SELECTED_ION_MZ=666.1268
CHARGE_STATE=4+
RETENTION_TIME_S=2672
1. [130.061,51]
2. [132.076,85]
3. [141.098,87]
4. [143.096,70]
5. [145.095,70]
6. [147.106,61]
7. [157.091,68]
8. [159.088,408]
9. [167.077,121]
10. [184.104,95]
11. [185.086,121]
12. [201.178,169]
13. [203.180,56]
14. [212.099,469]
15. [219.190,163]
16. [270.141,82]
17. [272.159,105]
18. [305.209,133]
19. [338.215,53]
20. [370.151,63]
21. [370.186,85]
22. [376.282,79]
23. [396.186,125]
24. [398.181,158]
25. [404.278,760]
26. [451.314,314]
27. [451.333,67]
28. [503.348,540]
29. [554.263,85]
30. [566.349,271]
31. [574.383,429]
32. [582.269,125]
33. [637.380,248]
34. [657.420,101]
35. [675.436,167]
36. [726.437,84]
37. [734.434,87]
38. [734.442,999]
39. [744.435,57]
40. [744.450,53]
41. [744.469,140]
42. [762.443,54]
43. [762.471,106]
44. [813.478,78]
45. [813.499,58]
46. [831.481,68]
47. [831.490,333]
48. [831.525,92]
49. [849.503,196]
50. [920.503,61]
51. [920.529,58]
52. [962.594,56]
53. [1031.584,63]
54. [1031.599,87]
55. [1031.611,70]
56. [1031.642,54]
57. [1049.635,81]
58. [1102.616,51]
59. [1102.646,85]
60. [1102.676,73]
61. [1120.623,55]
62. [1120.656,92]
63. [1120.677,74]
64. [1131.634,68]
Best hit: (itraq8)-VVATSSISAIIPSPNWPADK(itraq8) (high, 99%)
Mods: an iTRAQ 8-plex tag on the N-terminus and an iTRAQ 8-plex tag on K20
Molecular formula: C107[13C]14H197N29[15N]2O35
Precursor error: -8.2 ppm
Intensity explained: 49%
Bond coverage: 13 of 19
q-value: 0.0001
Protein: NAD-dependent epimerase/dehydratase domain-containing protein (Ahy_B01g051712, A0A445AMQ8)
Location: 120-139
Measured neutral mass: 2660.478 Da
Order not shown by the fragments: S8-A9, I10-N15
Identified fragments: [(451.31, "y1"), (566.35, "y2"), (637.38, "y3"), (734.43, "y4"), (920.50, "y5"), (404.28, "b1"), (503.35, "b2"), (574.38, "b3"), (675.44, "b4"), (762.47, "b5"), (849.50, "b6"), (962.59, "b7"), (1120.66, "b9"), (762.44, "y11-H2O^2+"), (1120.62, "y19-H2O^2+"), (657.42, "b4-H2O"), (744.45, "b5-H2O"), (831.49, "b6-H2O"), (1031.60, "b8-H2O"), (1102.65, "b9-H2O"), (376.28, "a1"), (272.16, "VAT internal"), (396.19, "PSPN internal"), (398.18, "PNW internal"), (582.27, "PSPNW internal")]

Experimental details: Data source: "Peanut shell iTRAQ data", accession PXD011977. Source species: Arachis hypogaea. Recorded for this sample: run type: fraction series; material: shell; extract: high-pH reversed-phase peptide fraction; itraq channels: mixed treatment conditions. For digestion, trypsin was used. MS/MS acquired on TripleTOF 5600.